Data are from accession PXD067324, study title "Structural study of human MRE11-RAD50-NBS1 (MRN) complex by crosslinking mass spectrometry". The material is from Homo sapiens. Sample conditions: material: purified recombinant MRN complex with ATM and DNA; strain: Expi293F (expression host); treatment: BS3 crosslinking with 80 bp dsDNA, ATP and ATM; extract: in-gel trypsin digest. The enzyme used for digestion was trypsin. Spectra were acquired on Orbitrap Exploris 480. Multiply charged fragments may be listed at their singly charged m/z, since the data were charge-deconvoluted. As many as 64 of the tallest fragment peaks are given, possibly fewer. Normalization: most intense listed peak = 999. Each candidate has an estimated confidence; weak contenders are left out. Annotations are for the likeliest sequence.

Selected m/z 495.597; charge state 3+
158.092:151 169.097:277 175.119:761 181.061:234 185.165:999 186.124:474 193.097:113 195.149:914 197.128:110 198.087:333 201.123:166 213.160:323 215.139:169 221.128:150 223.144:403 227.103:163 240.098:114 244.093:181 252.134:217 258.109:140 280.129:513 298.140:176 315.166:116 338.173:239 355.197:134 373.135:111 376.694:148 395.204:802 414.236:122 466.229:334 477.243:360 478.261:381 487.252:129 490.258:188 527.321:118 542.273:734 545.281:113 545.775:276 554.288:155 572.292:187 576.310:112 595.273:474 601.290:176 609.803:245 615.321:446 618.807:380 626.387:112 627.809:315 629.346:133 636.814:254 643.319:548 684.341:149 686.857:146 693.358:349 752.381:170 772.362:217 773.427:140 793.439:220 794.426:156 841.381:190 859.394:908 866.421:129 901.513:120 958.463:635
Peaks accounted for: 175.119 (y1 +R); 395.204 (y3 +GY); 542.273 (y4 +F); 643.319 (y5 +T); 772.362 (y6 +E); 859.394 (y7 +S); 958.463 (y8 +V); 572.292 (y9++ +K[Carbamidomethyl]); 636.814 (y10++ +E); 693.358 (y11++ +L); 213.160 (b2 +VL); 527.321 (b4 +EK[Carbamidomethyl]); 626.387 (b5 +V); 158.092 (y1-NH3); 841.381 (y7-H2O); 627.809 (y10-H2O++); 195.149 (b2-H2O); 185.165 (a2); 315.166 (internal EK[Carbamidomethyl]); 414.236 (internal EK[Carbamidomethyl]V)
Likeliest peptide: VLEK[Carbamidomethyl]VSETFGYR
ID confidence: probable
Modifications: carbamidomethylation on K4; Monoisotopic mass: 1483.7671 Da; Taxon: Homo sapiens; Residues whose order the peaks leave open: G10-Y11